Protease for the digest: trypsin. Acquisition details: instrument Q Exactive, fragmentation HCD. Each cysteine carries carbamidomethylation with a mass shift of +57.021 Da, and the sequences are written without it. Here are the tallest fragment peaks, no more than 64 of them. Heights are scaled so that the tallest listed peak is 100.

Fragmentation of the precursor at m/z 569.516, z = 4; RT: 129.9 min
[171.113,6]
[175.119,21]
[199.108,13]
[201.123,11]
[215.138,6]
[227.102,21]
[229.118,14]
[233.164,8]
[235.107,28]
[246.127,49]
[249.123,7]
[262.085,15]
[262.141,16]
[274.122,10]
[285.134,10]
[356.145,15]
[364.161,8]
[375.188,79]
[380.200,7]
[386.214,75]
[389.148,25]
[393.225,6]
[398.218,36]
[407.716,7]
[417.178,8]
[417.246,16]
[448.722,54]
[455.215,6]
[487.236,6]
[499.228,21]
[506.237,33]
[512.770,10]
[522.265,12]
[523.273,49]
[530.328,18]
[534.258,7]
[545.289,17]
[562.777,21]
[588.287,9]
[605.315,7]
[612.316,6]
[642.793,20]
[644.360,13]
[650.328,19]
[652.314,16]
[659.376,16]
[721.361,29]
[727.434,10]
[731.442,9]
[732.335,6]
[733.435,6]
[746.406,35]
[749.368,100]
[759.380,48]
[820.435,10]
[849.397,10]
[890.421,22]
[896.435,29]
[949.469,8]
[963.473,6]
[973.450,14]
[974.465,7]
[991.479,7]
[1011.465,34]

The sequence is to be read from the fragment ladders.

In neutral form, the 4+ precursor at m/z 569.516 has a mass of 2274.035 Da.

y series, read from the C-terminus, beginning at water plus a proton (19.018):
y1 175.119: +156.101 = R
y3 386.214: +211.095 = a gap that could be N + P
y4 523.273: +137.059 = H
y5 652.314: +129.041 = E
y6 749.368: +97.054 = P
y7 896.435: +147.067 = F
y8 1011.465: +115.030 = D
The gap from the last y ion to the whole peptide (MH+) is 1263.58, which corresponds to a gap (residues unknown)

We read the b series from the N-terminus, starting from a proton (1.007):
b? 398.218: +397.211 = a gap (residues unknown)
b? 545.289: +147.071 = F
b? 644.360: +99.071 = V
b? 759.380: +115.020 = D
b? 890.421: +131.041 = M
b? 991.479: +101.058 = T

Across the two ladders, b 991.479 to the complement of y 1011.465: 273.11 = a gap that could be C(+57.02) + L/I, or S + W

Combined: [397.211]FVDMT[273.11]DFPEH[211.095]R. These steps give only the mass of each gap.

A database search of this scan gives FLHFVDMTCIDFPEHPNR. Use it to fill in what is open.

Gap 397.211 -> FLH (397.211)
Gap 273.11 -> C[Carbamidomethyl]I (273.115)
Gap 211.095 -> PN (211.096)
Peptide mass: 2274.035 Da (calculated).

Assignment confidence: 0.99
What each peak is:
  175.119 y1
  199.108 internal PE-CO
  201.123 internal ID-CO
  227.102 internal PE
  229.118 internal ID
  233.164 a2
  246.127 internal CI-CO
  262.085 internal TC
  262.141 y4++
  274.122 internal CI
  285.134 internal HF
  364.161 internal PEH
  375.188 y6++
  386.214 y3
  389.148 internal CID
  398.218 b3
  448.722 y7++
  487.236 b8-H2O++
  499.228 internal HFVD
  506.237 y8++
  523.273 y4
  545.289 b4
  562.777 y9++
  642.793 y10++
  644.360 b5
  652.314 y5
  732.335 y6-NH3
  749.368 y6
  759.380 b6
  890.421 b7
  896.435 y7
  963.473 a8
  973.450 b8-H2O
  991.479 b8
  1011.465 y8